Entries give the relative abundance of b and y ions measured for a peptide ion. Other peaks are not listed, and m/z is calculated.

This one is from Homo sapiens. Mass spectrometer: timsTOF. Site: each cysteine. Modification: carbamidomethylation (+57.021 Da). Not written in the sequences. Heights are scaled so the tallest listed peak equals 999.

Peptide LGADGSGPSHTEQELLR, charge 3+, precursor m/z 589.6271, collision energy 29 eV
357.177	418	b4
530.330	539	y4
605.315	811	y10 2+
619.276	605	b13 2+
633.826	818	y11 2+
677.341	799	y12 2+
705.852	345	y13 2+
763.366	478	y14 2+
827.395	999	y16 2+
888.479	515	y7
1112.569	236	y9

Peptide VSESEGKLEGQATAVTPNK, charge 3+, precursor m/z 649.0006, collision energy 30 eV
358.208	129	y3
365.708	446	y7 2+
401.227	571	y8 2+
403.182	292	b4
459.256	247	y4
493.767	626	y10 2+
508.748	466	b10 2+
532.225	306	b5
558.325	178	y5
572.778	324	b11 2+
608.296	306	b12 2+
629.362	418	y6
658.820	275	b13 2+
694.339	212	b14 2+
707.388	271	y14 2+
717.341	143	b7
730.409	574	y7
771.910	261	y15 2+
801.446	362	y8
815.426	999	y16 2+
830.425	136	b8
879.947	446	y17 2+
899.945	237	b18 2+
923.463	400	y18 2+
929.505	400	y9
959.468	230	b9
986.527	157	y10
1144.548	104	b11
1215.585	146	b12
1228.653	282	y12
1413.770	136	y14

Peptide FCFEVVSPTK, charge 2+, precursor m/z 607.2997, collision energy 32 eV
308.106	706	b2
345.213	716	y3
432.245	496	y4
455.175	119	b3
531.314	377	y5
584.217	184	b4
630.382	432	y6
683.286	232	b5
759.425	493	y7
782.354	293	b6
869.386	255	b7
906.493	999	y8
1066.524	293	y9
1067.487	187	b9

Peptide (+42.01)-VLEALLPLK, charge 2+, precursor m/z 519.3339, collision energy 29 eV
255.170	287	b2
260.197	377	y2
357.250	569	y3
384.213	330	b3
455.250	393	b4
470.334	303	y4
568.334	372	b5
583.418	999	y5
654.455	446	y6
681.418	313	b6
783.497	654	y7
896.582	313	y8

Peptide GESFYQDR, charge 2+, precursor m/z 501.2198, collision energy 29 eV
274.103	43	b3
290.146	50	y2
418.204	473	y3
421.172	64	b4
581.268	665	y4
728.336	305	y5
815.368	999	y6

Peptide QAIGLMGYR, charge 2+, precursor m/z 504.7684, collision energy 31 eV
313.187	171	b3
395.204	164	y3
526.244	999	y4
639.328	239	y5
696.350	780	y6
809.434	480	y7
880.471	171	y8

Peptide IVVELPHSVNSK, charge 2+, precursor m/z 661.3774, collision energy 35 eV
312.228	826	b3
348.188	661	y3
441.271	834	b4
447.256	606	y4
534.288	322	y5
768.400	488	y7
881.484	795	y8
1010.527	692	y9
1109.595	999	y10
1175.642	189	b11
1208.663	322	y11

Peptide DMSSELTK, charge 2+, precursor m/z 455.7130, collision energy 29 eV
247.075	226	b2
248.160	186	y2
334.107	179	b3
361.245	304	y3
490.287	141	y4
577.319	438	y5
664.351	999	y6
795.392	139	y7

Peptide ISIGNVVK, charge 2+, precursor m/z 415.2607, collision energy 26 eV
246.181	66	y2
345.250	119	y3
459.293	70	y4
485.272	42	b5
516.314	320	y5
584.340	80	b6
629.398	243	y6
716.430	999	y7

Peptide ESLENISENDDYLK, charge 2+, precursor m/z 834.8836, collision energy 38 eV
260.197	858	y2
459.209	539	b4
538.287	460	y4
573.251	539	b5
653.314	446	y5
686.336	800	b6
767.357	574	y6
896.400	999	y7
983.432	312	y8
1096.516	326	y9
1210.559	758	y10
1246.507	354	b11
1339.601	475	y11